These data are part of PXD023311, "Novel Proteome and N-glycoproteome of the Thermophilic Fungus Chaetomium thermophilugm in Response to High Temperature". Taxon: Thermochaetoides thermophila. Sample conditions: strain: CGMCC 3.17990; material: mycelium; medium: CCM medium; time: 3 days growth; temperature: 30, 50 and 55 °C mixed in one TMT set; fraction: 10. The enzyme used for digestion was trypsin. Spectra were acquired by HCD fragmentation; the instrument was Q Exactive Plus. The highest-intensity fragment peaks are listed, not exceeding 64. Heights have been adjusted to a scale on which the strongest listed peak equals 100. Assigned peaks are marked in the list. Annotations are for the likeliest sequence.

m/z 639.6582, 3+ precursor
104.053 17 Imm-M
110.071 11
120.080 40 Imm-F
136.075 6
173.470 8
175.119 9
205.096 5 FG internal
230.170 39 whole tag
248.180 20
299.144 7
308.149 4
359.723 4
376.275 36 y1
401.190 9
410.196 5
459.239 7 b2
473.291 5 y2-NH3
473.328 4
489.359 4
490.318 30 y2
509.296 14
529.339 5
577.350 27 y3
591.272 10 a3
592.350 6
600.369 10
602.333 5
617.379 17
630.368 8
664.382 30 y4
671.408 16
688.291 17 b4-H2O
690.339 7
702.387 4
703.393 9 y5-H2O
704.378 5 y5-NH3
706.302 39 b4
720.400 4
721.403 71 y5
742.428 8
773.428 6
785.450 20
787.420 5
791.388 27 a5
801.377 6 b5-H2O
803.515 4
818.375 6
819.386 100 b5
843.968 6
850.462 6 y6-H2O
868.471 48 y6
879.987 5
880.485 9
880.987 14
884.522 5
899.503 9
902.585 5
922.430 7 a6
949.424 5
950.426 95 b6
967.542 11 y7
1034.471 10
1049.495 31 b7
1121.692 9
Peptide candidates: {"(+229.16)-NDC(+57.02)SLMVFGSSNK(+229.16)": "very strong"}
Modified residues: a TMT 6/10/11-plex tag on the N-terminus, carbamidomethylation on C3 and a TMT 6/10/11-plex tag on K13 | Chemical formula: C75[13C]8H135N19[15N]2O26S2 | Explained intensity: 69% | Bond coverage: 10 of 12 | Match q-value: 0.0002 | From protein: Ribosome production factor 2 homolog (HT_0061110, G0SF80) | Order not shown by the fragments: N1-D2, C3-S4